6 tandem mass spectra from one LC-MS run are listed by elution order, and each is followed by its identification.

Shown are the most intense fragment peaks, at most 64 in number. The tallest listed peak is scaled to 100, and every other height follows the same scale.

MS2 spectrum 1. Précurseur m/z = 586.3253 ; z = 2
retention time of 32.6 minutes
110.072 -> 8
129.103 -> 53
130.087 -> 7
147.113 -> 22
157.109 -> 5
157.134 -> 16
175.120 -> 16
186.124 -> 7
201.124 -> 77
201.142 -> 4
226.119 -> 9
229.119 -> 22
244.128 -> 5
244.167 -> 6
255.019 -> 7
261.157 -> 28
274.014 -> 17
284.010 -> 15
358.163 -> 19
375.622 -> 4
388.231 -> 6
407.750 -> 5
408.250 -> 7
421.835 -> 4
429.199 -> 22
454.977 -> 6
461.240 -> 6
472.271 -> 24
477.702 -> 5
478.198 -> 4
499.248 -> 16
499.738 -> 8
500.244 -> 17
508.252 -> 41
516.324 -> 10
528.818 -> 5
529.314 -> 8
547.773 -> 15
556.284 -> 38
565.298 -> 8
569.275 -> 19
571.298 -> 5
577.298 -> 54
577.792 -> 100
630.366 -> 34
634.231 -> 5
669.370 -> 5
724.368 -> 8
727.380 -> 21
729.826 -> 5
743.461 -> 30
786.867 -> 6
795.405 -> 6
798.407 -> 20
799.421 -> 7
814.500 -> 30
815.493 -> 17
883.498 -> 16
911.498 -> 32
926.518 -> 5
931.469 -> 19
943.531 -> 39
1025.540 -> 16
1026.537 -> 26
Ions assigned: 157.11 [y1-H2O]; 175.12 [y1]; 201.12 [a2]; 229.12 [b2]; 358.16 [b3]; 388.23 [y3]; 407.75 [y7++]; 429.20 [b4]; 472.27 [y8++]; 516.32 [y4]; 528.82 [y9++]; 630.37 [y5]; 743.46 [y6]; 814.50 [y7]; 926.52 [y8-NH3]; 943.53 [y8]
Putative IDs:
  DIEALNKNVR	0.99

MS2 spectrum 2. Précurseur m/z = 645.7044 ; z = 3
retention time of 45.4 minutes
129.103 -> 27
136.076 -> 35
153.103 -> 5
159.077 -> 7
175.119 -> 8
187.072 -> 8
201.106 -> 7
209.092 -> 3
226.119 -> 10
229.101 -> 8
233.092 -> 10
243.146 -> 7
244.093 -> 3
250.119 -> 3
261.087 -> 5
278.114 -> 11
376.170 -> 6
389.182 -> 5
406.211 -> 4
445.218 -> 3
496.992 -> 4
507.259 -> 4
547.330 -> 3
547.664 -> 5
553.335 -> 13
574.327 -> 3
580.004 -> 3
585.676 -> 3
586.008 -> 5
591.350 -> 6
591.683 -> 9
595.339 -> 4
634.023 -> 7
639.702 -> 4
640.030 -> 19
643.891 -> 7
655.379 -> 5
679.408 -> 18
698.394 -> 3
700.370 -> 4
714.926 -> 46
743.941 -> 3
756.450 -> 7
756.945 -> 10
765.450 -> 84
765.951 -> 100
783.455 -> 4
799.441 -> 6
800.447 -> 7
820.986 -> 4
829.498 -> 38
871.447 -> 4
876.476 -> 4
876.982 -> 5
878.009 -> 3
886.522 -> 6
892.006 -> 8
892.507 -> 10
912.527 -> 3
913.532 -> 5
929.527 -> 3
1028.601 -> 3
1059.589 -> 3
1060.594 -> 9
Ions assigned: 136.08 [immonium Y]; 175.12 [y1]; 243.15 [internal NK]; 250.12 [a2]; 261.09 [b2-NH3]; 278.11 [b2]; 389.18 [b3-NH3]; 406.21 [b3]; 507.26 [b4]; 553.34 [y14+++]; 591.35 [y15+++]; 591.68 [y15+++ iso1]; 639.70 [precursor-H2O+++]; 640.03 [precursor-NH3+++]; 643.89 [y10++]; 679.41 [y11++]; 714.93 [y12++]; 756.45 [y13-H2O++]; 756.95 [y13-H2O++ iso1]; 765.45 [y13++]; 765.95 [y13++ iso1]; 820.99 [y14-NH3++]; 829.50 [y14++]; 878.01 [y15-NH3++]; 886.52 [y15++]; 929.53 [y7-NH3]; 1028.60 [y8-NH3]
Putative IDs:
  YNKTAAQIVLRFNIQR	0.90

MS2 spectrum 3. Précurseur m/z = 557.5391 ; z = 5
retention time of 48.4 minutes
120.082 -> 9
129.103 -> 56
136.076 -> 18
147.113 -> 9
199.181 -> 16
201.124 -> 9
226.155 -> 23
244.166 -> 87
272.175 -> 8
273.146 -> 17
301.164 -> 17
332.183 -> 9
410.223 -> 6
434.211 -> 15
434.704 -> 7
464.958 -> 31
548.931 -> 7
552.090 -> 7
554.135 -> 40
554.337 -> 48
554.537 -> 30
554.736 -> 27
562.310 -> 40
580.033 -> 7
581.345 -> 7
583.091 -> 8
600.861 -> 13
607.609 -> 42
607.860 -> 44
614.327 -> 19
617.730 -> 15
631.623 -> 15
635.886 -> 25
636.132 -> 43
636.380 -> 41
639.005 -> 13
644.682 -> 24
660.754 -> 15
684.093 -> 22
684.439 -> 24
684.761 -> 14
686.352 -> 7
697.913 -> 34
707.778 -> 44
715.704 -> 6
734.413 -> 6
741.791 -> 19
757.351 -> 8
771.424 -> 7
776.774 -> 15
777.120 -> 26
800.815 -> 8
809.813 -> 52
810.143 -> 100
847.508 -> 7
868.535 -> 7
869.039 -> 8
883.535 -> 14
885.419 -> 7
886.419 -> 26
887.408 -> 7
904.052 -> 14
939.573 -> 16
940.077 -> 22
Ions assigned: 120.08 [immonium F]; 129.10 [y1-H2O]; 136.08 [immonium Y]; 147.11 [y1]; 226.16 [y2-H2O]; 244.17 [y2]; 273.15 [b4-NH3++]; 332.18 [b5++]; 434.21 [b3]; 554.14 [precursor-NH3^5]; 554.34 [precursor-NH3^5 iso1]; 554.54 [precursor-NH3^5 iso2]; 554.74 [precursor-NH3^5 iso3]; 562.31 [b4]; 580.03 [y15+++]; 617.73 [y16+++]; 684.09 [y18+++]; 707.78 [y19+++]; 809.81 [b21+++]; 810.14 [b21+++ iso1]; 847.51 [b22+++]
Putative IDs:
  RYNKTAAQIVLRFNIQRGVVVIPK	0.90

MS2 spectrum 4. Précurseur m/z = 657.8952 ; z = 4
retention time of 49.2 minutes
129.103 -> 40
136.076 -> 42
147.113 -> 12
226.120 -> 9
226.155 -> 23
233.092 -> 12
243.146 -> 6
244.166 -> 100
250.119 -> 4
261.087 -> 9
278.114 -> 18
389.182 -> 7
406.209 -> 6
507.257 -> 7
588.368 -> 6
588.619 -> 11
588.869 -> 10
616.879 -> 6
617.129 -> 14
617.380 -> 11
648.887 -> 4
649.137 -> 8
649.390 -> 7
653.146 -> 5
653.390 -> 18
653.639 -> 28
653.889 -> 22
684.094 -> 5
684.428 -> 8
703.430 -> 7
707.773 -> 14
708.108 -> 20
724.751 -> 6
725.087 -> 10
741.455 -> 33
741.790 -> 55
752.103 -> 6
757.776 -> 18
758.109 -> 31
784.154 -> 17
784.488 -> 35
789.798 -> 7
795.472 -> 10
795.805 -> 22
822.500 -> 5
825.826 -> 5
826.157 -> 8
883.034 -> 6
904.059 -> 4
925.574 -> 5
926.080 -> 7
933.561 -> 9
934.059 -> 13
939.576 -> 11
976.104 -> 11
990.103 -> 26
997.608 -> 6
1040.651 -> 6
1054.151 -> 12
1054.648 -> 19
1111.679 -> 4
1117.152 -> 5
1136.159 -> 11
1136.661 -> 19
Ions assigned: 129.10 [y1-H2O]; 136.08 [immonium Y]; 147.11 [y1]; 226.16 [y2-H2O]; 243.15 [internal NK]; 244.17 [y2]; 250.12 [a2]; 261.09 [b2-NH3]; 278.11 [b2]; 389.18 [b3-NH3]; 406.21 [b3]; 507.26 [b4]; 588.37 [y21++++]; 588.62 [y21++++ iso1]; 588.87 [y21++++ iso2]; 616.88 [y22++++]; 617.13 [y22++++ iso1]; 617.38 [y22++++ iso2]; 653.15 [precursor-H2O++++]; 653.39 [precursor-NH3++++]; 653.64 [precursor-NH3++++ iso1]; 653.89 [precursor-NH3++++ iso2]; 684.09 [y18+++]; 684.43 [y18+++ iso1]; 707.77 [y19+++]; 708.11 [y19+++ iso1]; 724.75 [b19+++]; 725.09 [b19+++ iso1]; 741.46 [y20+++]; 741.79 [y20+++ iso1]; 757.78 [b20+++]; 758.11 [b20+++ iso1]; 784.15 [y21+++]; 784.49 [y21+++ iso1]; 795.47 [b21+++]; 795.81 [b21+++ iso1]; 1111.68 [y20++]; 1136.16 [b20++]; 1136.66 [b20++ iso1]
Putative IDs:
  YNKTAAQIVLRFNIQRGVVVIPK picked at isotope +1	0.90

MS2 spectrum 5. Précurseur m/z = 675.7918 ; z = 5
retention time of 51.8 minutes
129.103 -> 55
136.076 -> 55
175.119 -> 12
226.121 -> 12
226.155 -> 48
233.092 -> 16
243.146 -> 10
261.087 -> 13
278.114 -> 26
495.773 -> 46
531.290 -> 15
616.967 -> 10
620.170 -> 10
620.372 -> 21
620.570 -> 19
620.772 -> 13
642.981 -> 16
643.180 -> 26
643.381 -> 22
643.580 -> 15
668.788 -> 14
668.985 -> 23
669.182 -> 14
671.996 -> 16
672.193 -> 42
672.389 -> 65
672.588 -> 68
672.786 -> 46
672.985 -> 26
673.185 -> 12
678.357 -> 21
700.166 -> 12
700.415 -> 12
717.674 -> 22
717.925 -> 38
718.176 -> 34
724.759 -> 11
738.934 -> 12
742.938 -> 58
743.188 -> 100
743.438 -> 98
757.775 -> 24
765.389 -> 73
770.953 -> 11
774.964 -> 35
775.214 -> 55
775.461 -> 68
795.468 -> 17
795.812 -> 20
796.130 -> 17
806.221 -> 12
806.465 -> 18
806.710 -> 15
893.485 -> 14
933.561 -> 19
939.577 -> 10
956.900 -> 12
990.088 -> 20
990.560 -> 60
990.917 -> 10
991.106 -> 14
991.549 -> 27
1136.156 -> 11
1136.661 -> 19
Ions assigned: 136.08 [immonium Y]; 175.12 [y1]; 261.09 [b2-NH3]; 278.11 [b2]; 495.77 [y8++]; 531.29 [y4]; 620.17 [y27^5]; 620.37 [y27^5 iso1]; 620.57 [y27^5 iso2]; 620.77 [y27^5 iso3]; 642.98 [y28^5]; 643.18 [y28^5 iso1]; 643.38 [y28^5 iso2]; 643.58 [y28^5 iso3]; 672.00 [precursor-H2O^5]; 672.19 [precursor-NH3^5]; 672.39 [precursor-NH3^5 iso1]; 672.59 [precursor-NH3^5 iso2]; 672.79 [precursor-NH3^5 iso3]; 678.36 [y5]; 724.76 [b19+++]; 757.78 [b20+++]; 765.39 [y6]; 795.47 [b21+++]; 795.81 [y20+++]; 893.49 [y7]; 1136.16 [b20++]; 1136.66 [y19++]
Putative IDs:
  YNKTAAQIVLRFNIQRGVVVIPKSFNLER picked at isotope +1	0.85
  something unlisted	0.15

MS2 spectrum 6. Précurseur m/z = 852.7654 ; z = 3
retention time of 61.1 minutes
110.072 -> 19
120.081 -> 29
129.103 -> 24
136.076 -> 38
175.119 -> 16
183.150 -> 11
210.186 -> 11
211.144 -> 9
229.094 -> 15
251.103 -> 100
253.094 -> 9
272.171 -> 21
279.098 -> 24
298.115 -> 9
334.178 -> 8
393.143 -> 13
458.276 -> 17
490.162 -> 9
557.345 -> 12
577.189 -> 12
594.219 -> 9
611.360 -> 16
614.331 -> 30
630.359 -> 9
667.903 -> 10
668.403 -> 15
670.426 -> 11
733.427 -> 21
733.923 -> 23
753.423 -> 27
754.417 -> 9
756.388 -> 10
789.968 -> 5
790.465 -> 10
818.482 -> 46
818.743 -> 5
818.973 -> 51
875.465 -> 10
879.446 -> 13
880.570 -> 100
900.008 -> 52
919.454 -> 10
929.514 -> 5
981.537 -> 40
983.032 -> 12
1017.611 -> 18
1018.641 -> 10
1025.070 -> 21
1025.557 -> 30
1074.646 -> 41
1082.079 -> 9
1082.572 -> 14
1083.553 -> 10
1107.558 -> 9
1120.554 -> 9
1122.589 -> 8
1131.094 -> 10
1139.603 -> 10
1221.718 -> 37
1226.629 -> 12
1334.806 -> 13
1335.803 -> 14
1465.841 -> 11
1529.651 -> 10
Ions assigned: 110.07 [immonium H]; 120.08 [immonium F]; 136.08 [immonium Y]; 175.12 [y1]; 183.15 [internal PL-CO]; 211.14 [internal PL]; 229.09 [internal NN]; 251.10 [a2]; 272.17 [y2]; 279.10 [b2]; 334.18 [internal YGL]; 393.14 [b3]; 458.28 [y4]; 490.16 [b4-NH3]; 557.35 [y5]; 577.19 [b5-NH3]; 594.22 [b5]; 611.36 [y11++]; 667.90 [y12++]; 668.40 [y12++ iso1]; 670.43 [y6]; 733.43 [y13++]; 733.92 [y13++ iso1]; 789.97 [y14++]; 790.47 [y14++ iso1]; 818.48 [y15++]; 880.57 [y8]; 900.01 [y16++]; 981.54 [y17++]; 1017.61 [y9]; 1025.07 [y18++]; 1074.65 [y10]; 1082.08 [y19++]; 1082.57 [y19++ iso1]; 1221.72 [y11]; 1334.81 [y12]; 1335.80 [y12 iso1]; 1465.84 [y13]
Putative IDs:
  DYNNSYYGLMLFGHPLLVSVPR picked at isotope +1	0.90

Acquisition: Sample: Homo sapiens. Digestion was done with trypsin. Precursor fragmentation: HCD.